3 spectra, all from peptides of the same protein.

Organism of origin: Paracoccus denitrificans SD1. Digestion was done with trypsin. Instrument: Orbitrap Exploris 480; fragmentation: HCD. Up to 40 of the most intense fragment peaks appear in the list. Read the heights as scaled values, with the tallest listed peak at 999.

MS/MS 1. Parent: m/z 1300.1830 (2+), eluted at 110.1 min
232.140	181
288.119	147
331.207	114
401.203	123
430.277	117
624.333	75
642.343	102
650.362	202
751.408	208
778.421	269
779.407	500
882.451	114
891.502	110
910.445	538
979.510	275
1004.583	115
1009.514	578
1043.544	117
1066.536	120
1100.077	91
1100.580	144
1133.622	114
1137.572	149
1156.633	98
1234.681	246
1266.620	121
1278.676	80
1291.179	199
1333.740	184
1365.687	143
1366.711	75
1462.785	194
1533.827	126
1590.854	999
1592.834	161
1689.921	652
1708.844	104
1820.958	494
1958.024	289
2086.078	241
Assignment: TGELLGAHMVGAEVTELIQGYVVGR (secure, 99%)
What each peak is: 232.14 y2, 288.12 b3, 331.21 y3, 401.20 b4, 430.28 y4, 624.33 b7-18, 642.34 b7, 650.36 y6, 751.41 a8, 778.42 y7, 779.41 b8, 882.45 a9, 891.50 y8, 910.45 b9, 979.51 y18^2, 1004.58 y9, 1009.51 b10, 1043.54 y20^2, 1066.54 b11, 1100.08 y21^2, 1100.58 y21^2 13C, 1133.62 y10, 1137.57 b12, 1156.63 y22^2, 1234.68 y11, 1266.62 b13, 1291.18 parent-18^2, 1333.74 y12, 1365.69 b14, 1462.79 y13, 1533.83 y14, 1590.85 y15, 1689.92 y16, 1708.84 b17, 1820.96 y17, 1958.02 y18, 2086.08 y20

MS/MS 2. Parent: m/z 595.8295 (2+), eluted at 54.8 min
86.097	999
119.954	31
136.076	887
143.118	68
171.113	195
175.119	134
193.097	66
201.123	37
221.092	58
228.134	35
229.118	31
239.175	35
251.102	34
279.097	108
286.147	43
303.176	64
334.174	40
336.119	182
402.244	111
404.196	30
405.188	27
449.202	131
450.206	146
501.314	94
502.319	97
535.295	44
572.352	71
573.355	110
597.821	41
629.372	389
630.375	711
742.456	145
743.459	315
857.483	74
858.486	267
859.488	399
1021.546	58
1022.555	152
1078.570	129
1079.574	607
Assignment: IGYDLGAVVQR (secure, 99%)
What each peak is: 86.10 imm(L/I), 136.08 imm(Y), 143.12 a2, 171.11 b2, 175.12 y1, 193.10 int(GY-28), 201.12 int(DL-28), 221.09 int(GY), 228.13 int(VQ), 229.12 int(DL), 251.10 int(YD-28), 279.10 int(YD), 286.15 y2-17, 303.18 y2, 334.17 b3, 336.12 int(GYD), 402.24 y3, 449.20 b4, 501.31 y4, 572.35 y5, 629.37 y6, 742.46 y7, 857.48 y8

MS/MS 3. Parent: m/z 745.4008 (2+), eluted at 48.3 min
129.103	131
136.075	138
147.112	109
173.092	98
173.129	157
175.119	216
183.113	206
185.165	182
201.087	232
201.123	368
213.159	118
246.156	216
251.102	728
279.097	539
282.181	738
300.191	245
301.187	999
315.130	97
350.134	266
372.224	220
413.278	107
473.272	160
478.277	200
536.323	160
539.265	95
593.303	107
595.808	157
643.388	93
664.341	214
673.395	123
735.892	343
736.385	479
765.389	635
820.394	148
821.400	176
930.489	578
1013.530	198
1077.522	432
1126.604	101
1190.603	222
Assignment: VTVIM(+15.99)GEASLTAPGK (secure, 99%)
What each peak is: 129.10 y1-18, 147.11 y1, 173.09 int(TA), 173.13 a2, 183.11 b2-18, 185.17 int(VI-28), 201.09 int(EA), 201.12 b2, 213.16 int(VI), 282.18 b3-18, 300.19 b3, 301.19 y3, 372.22 y4, 413.28 b4, 473.27 y5, 539.27 y11^2, 595.81 y12^2, 930.49 y10, 1013.53 y11-64, 1077.52 y11, 1126.60 y12-64, 1190.60 y12

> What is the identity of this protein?
Dihydrolipoyl dehydrogenase (Pden_0611, A1AZM9).

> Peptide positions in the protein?
IGYDLGAVVQR (76-86), VTVIMGEASLTAPGK (107-121), TGELLGAHMVGAEVTELIQGYVVGR (402-426).

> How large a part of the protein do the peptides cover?
51 of the 463 residues, or 11%.